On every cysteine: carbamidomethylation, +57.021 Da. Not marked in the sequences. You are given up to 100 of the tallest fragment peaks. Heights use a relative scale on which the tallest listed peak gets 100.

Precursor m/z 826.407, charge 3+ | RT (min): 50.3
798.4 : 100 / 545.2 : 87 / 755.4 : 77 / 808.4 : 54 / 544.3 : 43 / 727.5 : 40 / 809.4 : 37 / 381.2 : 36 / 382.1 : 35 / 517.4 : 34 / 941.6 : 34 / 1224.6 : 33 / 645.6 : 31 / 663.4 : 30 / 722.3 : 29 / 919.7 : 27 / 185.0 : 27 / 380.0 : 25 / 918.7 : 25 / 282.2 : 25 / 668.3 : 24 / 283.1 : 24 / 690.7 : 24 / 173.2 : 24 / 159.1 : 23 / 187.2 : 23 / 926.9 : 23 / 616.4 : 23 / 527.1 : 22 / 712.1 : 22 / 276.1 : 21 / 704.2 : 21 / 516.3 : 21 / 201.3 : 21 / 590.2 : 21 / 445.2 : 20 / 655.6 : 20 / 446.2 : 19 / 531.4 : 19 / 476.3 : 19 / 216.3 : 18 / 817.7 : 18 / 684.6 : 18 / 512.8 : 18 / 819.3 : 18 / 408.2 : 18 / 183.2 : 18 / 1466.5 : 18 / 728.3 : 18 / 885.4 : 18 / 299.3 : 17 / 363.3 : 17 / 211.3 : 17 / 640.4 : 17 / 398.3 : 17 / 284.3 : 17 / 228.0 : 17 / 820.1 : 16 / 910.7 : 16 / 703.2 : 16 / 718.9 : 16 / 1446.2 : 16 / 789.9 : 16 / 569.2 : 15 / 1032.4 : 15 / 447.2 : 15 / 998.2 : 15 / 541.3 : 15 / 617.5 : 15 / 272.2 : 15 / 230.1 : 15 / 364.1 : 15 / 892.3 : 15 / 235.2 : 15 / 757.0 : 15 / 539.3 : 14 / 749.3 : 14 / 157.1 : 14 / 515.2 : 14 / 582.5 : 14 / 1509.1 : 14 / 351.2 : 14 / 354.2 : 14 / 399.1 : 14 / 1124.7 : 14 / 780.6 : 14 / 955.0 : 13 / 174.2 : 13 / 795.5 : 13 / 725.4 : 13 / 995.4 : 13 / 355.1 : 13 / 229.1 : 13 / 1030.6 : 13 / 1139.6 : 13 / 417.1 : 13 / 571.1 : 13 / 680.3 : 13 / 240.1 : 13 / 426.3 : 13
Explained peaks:
ion	m/z
b6	755.4
b3-H2O	381.2
b11²⁺	645.6
y6	722.3
b7	918.7
imm(W)	159.1
b8²⁺	516.3
y4-NH3	445.2
y7	885.4
b13²⁺	703.2
y5-H2O	541.3
y15²⁺	780.6
y13²⁺	680.3
Possible identities:
- RLEWVAYISN[Deamidated]GGGSTYYPDTVK, probability 70%
- RLEWVAYISNGGGSTYYPDTVK via the M+1 peak, probability 5%

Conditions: The study's record names Homo sapiens and Human coronavirus OC43. The proteins were cleaved with trypsin. Tandem mass spectra were obtained on Orbitrap Fusion Lumos by means of HCD fragmentation. MS2 resolution: low (0.5 m/z tolerance).